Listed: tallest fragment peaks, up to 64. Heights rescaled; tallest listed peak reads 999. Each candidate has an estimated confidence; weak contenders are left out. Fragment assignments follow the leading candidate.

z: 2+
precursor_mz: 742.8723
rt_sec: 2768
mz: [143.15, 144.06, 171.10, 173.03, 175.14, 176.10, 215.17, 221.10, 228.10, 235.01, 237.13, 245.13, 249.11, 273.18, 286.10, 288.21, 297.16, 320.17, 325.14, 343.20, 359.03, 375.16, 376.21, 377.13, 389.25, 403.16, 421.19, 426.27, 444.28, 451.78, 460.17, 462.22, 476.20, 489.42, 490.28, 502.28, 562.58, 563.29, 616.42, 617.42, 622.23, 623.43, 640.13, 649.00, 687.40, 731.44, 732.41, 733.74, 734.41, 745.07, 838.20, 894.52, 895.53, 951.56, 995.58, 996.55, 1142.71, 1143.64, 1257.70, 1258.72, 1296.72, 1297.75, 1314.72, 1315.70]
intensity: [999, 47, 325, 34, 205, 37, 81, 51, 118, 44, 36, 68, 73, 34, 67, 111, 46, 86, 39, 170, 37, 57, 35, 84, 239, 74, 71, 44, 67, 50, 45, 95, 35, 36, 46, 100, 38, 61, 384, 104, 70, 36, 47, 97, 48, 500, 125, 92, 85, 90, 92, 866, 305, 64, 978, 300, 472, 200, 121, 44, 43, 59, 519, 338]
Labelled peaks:
y1	175.14
y2	288.21
y3	389.25
y4	502.28
y5	616.42
y6	731.44
y7	894.52
y8	995.58
y9	1142.71
y10	1257.70
y11	1314.72
b2	171.10
b3	228.10
b4	343.20
b5	490.28
y11-H2O	1296.72
y11-H2O++	649.00
b4-H2O	325.14
a2	143.15
a5	462.22
precursor-H2O++	733.74
y5 iso1	617.42
y6 iso1	732.41
y7 iso1	895.53
y8 iso1	996.55
y9 iso1	1143.64
y10 iso1	1258.72
y11 iso1	1315.70
Best candidate: GIGDFTYDNITIR
ID confidence: 0.99
Mods: none | Error: -0.4 ppm | Share of listed intensity explained: 80% | Bond coverage: 11 of 12 | Measured neutral mass: 1483.730 Da | Residues the ladder does not order: G1-I2

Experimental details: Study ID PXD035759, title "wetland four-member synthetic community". Sample conditions: organism: Ruminiclostridium cellulolyticum + Desulfovibrio vulgaris + Methanospirillum hungatei + Methanosaeta concilii; strain: H10 + Hildenborough + JF-1 + GP6; material: cells (quad-culture cell pellet); medium: modified VM medium with 10 g/L cellulose. Cleavage enzyme: trypsin. The peptide ions were fragmented by HCD; the mass spectrometer was LTQ Orbitrap Elite. Low-resolution MS/MS; allow 0.5 m/z on fragment masses.